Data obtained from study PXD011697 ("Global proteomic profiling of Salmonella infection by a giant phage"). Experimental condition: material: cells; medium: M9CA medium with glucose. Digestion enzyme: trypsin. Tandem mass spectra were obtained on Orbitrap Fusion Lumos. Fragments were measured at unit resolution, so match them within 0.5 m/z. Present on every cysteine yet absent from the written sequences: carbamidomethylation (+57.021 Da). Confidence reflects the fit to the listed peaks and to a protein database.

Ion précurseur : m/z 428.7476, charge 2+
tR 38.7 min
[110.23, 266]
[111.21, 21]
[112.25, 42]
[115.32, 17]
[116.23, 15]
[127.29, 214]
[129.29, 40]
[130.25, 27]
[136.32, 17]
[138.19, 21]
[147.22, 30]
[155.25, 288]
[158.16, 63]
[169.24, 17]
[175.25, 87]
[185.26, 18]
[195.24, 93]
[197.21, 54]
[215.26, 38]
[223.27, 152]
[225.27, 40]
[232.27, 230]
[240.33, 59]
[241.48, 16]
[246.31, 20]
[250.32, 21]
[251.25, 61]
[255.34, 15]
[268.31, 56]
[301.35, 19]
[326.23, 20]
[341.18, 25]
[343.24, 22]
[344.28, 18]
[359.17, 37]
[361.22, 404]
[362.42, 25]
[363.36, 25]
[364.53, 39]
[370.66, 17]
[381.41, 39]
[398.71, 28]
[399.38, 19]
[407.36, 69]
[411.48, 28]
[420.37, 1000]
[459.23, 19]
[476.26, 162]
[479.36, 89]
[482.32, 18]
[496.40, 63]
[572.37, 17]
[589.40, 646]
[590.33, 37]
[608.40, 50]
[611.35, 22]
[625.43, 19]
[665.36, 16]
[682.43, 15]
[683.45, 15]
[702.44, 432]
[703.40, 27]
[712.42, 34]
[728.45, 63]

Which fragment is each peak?
y1 +R (175.25); y2 +G (232.27); y3 +E (361.22); y4 +D (476.26); y5 +L (589.40); y6 +L (702.44); b1 +(+26.02)-K (155.25); b2 +L (268.31); b3 +L (381.41); b4 +D (496.40); b5 +E (625.43); b6 +G (682.43); y1-NH3 (158.16); y2-NH3 (215.26); b2-H2O (250.32); b2-NH3 (251.25); b3-H2O (363.36); b4-NH3 (479.36); b5-NH3 (608.40); a1 (127.29); a2 (240.33); y3 isotope (362.42); y5 isotope (590.33); y6 isotope (703.40)

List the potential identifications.
* (+26.02)-KLLDEGR (0.90)